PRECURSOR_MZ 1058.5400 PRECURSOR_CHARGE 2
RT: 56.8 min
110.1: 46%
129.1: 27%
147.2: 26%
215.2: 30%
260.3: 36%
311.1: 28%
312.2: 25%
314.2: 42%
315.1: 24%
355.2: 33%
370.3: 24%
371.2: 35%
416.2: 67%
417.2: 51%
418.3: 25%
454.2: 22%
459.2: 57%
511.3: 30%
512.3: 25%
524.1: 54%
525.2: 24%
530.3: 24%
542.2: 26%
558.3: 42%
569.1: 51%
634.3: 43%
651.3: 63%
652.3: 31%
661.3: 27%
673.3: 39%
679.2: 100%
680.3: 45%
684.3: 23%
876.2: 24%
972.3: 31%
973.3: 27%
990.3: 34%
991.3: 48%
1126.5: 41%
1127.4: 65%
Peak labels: 147.2 -> y1 | 260.3 -> y2 | 459.2 -> y4 | 558.3 -> y5 | 673.3 -> y6 | 1126.5 -> y10 | 542.2 -> b6 | 679.2 -> b7 | 990.3 -> b10 | 129.1 -> y1-H2O | 370.3 -> y3-H2O | 454.2 -> b5-NH3 | 524.1 -> b6-H2O | 661.3 -> b7-H2O | 651.3 -> a7 | 110.1 -> Imm-H | 680.3 -> b7 isotope
Top candidate: EGGINAHPVDPQEVDVAQLK (prob. 90%)
Chemical formula: C91H146N26O32; Calculated monoisotopic mass: 2115.0596 Da; Precursor error: +2.7 ppm; Intensity explained: 47%; Bonds covered: 8 of 19; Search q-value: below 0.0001; Precursor neutral mass: 2115.065 Da

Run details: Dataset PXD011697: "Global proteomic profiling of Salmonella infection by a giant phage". The material is from Salmonella phage SPN3US. Sample details: material: cells; medium: M9CA medium with glucose. Protease for the digest: trypsin. Recorded on Orbitrap Fusion Lumos. Fragment masses are of low resolution, good to about 0.5 m/z.